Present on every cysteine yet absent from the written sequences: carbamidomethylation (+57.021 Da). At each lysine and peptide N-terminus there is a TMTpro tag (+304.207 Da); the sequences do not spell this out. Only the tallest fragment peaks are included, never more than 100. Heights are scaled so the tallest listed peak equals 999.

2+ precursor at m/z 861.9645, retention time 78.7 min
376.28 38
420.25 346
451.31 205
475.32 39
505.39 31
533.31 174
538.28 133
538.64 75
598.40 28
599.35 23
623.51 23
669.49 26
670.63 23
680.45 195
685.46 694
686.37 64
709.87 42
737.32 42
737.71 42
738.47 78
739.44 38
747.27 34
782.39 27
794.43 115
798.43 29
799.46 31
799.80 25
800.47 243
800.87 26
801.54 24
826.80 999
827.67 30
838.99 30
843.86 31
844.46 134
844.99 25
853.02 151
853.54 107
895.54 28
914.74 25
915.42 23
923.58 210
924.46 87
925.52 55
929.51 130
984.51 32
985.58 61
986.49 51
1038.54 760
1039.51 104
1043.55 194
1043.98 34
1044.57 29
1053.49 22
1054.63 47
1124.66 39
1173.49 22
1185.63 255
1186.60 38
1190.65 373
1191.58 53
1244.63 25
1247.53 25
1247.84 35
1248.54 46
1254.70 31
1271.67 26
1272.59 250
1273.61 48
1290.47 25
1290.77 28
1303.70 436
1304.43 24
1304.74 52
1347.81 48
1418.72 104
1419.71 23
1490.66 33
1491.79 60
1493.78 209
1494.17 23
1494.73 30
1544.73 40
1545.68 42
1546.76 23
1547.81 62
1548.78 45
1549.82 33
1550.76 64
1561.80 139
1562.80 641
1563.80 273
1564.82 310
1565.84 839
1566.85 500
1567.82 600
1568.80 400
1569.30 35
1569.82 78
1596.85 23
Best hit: DIFNEDFSK
Confidence: 99%
PTMs: only the fixed ones | Formula: C66[13C]14H121N13[15N]4O24 | Theoretical neutral mass: 1721.9121 Da | Intensity explained: 42% | Observed mass: 1721.914 Da | Order taken from the database: none
Peak annotations: b1 (420.25) | y1 (451.31) | a2 (505.39) | b2 (533.31) | y2 (538.28) | b3 (680.45) | y3 (685.46) | y3 iso1 (686.37) | y4-H2O (782.39) | b4 (794.43) | y4 (800.47) | precursor-H2O 2+ (853.02) | a5 (895.54) | b5 (923.58) | b5 iso1 (924.46) | y5 (929.51) | b6 (1038.54) | b6 iso1 (1039.51) | y6 (1043.55) | b7 (1185.63) | b7 iso1 (1186.60) | y7 (1190.65) | y7 iso1 (1191.58) | a8 (1244.63) | b8-H2O (1254.70) | b8 (1272.59) | b8 iso1 (1273.61) | y8 (1303.70)

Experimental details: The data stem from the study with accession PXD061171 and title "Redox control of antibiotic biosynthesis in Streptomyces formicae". Sample origin: Streptomyces formicae. Sample details: material: whole-cell biomass; medium: SFM agar; time: 5 days growth. Proteolysis was carried out with trypsin. Acquisition: CID on Orbitrap Eclipse. Expect fragment mass errors of up to 0.5 m/z.